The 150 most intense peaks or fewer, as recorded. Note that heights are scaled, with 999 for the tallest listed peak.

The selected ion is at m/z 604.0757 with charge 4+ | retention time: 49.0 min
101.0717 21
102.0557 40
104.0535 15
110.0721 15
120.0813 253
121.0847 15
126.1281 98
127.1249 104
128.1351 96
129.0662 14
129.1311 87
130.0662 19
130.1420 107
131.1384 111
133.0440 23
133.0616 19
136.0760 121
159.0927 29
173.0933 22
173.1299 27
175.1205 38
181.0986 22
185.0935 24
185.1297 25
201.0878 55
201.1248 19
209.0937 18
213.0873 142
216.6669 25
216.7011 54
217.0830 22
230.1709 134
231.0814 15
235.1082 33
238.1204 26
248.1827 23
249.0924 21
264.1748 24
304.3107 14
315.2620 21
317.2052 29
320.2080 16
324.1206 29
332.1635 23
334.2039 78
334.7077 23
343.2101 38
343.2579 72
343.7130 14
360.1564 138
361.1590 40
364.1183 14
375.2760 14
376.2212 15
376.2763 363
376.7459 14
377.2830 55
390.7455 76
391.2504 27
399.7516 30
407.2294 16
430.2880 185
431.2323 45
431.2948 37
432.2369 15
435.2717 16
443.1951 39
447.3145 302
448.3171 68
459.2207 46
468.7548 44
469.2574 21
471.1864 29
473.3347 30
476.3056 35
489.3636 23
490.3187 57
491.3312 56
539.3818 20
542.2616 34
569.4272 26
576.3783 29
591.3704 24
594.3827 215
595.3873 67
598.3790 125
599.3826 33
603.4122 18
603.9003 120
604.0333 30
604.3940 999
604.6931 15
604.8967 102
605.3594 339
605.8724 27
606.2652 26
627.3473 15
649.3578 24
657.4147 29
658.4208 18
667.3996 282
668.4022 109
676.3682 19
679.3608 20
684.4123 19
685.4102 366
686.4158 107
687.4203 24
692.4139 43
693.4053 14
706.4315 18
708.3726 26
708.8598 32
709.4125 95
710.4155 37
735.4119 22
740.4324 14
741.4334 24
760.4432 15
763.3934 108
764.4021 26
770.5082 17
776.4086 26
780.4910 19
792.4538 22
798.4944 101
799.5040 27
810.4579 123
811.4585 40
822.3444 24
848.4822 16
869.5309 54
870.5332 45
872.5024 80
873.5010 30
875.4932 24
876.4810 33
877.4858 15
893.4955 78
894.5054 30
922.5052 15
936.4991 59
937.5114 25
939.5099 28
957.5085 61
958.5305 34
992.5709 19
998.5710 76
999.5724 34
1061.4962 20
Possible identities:
1. (tmt)-SLPASLAEPDFVM(ox)TDFAK(tmt) [almost certain, 99%]
Calculated mass: 2412.2652 Da; Precursor error: +3.5 ppm; Explained intensity: 54%; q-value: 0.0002; Protein: Ubiquitin-like modifier-activating enzyme 1 (Uba1, Q5U300); Observed mass: 2412.274 Da; Residues the ladder does not order: P3-A4, P9-M13
Explained peaks:
102.0557  E immonium
104.0535  M immonium
120.0813  F immonium
121.0847  F immonium+i
126.1281  reporter
127.1249  reporter
128.1351  reporter
129.1311  reporter
130.1420  reporter
131.1384  reporter
173.0933  internal-AE-CO
173.1299  internal-SL-CO
185.0935  internal-PD-CO
185.1297  internal-LA
201.0878  internal-AE
201.1248  internal-SL
213.0873  internal-PD
217.0830  internal-TD
230.1709  cleaved tag
231.0814  internal-M(ox)T-H2O
249.0924  internal-M(ox)T
317.2052  b1
360.1564  internal-PDF
361.1590  internal-PDF+i
364.1183  internal-M(ox)TD
376.2763  y1
377.2830  y1+i
430.2880  b2
431.2948  b2+i
447.3145  y2
448.3171  y2+i
594.3827  y3
595.3873  y3+i
598.3790  b4
599.3826  b4+i
606.2652  internal-PDFVM(ox)
657.4147  a5
658.4208  a5+i
667.3996  b5-H2O
668.4022  b5-H2O+i
685.4102  b5
686.4158  b5+i
687.4203  b5+2i
709.4125  y4
710.4155  y4+i
780.4910  b6-H2O
792.4538  y5-H2O
798.4944  b6
799.5040  b6+i
810.4579  y5
811.4585  y5+i
869.5309  b7
870.5332  b7+i
893.4955  y6-CH4SO
894.5054  y6-CH4SO+i
992.5709  y7-CH4SO
998.5710  b8
999.5724  b8+i

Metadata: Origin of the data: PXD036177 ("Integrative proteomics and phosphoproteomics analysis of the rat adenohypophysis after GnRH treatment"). Species of origin: Rattus norvegicus. The study asks how gonadotropin-releasing hormone (GnRH) stimulation changes protein abundance and protein phosphorylation in the rat adenohypophysis, in relation to FSH synthesis and secretion. Male rats received a GnRH analog (gonadorelin) or served as negative controls, three pooled replicates per group. Samples were TMT-labelled, combined, fractionated by high-pH HPLC and analysed for the proteome and an IMAC-enriched phosphoproteome. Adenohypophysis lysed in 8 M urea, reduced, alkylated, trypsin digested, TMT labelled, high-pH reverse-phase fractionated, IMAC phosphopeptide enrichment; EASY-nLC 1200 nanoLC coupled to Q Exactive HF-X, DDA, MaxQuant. Experimental condition: material: adenohypophysis; multiplexed conditions: negative control and GnRH (gonadorelin) treated. Protein cleavage by trypsin. Fragmentation was carried out by HCD.